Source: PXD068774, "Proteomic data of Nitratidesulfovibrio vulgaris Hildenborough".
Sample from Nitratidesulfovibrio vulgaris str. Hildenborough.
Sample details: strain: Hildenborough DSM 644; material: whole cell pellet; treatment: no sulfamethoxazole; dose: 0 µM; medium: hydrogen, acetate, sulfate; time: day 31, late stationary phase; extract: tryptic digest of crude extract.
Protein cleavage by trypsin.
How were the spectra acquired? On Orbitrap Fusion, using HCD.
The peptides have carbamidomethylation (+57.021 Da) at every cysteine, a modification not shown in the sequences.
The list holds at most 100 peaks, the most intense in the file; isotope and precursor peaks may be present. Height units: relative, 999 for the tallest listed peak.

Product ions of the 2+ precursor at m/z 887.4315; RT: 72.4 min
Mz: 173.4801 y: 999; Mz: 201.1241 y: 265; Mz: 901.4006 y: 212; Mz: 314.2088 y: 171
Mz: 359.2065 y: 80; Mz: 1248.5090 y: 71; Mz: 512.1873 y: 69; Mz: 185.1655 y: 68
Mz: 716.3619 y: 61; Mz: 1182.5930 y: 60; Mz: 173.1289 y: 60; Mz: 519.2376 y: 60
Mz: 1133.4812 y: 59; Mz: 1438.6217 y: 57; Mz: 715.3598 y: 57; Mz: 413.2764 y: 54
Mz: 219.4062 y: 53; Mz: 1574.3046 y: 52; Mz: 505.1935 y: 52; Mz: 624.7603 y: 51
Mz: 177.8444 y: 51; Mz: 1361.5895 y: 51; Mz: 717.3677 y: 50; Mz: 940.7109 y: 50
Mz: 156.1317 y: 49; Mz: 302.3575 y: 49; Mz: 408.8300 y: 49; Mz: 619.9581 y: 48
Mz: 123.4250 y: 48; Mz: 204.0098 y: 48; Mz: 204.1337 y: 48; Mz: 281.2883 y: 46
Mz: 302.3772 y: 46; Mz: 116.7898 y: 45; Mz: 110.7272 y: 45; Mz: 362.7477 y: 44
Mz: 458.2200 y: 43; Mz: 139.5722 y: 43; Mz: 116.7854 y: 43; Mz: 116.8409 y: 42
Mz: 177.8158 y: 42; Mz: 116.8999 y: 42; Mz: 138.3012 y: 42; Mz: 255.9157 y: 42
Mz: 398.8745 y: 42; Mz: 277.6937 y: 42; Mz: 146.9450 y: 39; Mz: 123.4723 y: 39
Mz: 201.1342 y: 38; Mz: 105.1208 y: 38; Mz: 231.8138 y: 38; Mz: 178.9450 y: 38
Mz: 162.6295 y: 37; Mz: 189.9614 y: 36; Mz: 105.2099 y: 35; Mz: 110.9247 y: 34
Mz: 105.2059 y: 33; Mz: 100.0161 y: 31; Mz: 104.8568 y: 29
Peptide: TVLVIDTMPYEDSYK, 0.90
Precursor mass error: -3.3 ppm | Bonds covered: 6 of 14 | Protein match: Rhodanese-like domain protein (DVU_2752, Q727V2) | Position in protein: 66-80 | Observed mass: 1772.848 Da | Order not shown by the fragments: T1-V2, T7-M8, P9-K15
Marked peaks: b2 (201.1241) | y7 (901.4006) | b3 (314.2088) | y10 (1248.5090) | a2 (173.1289) | y9 (1133.4812) | b4 (413.2764) | internal-PYED (505.1935) | y10++ (624.7603) | y11 (1361.5895)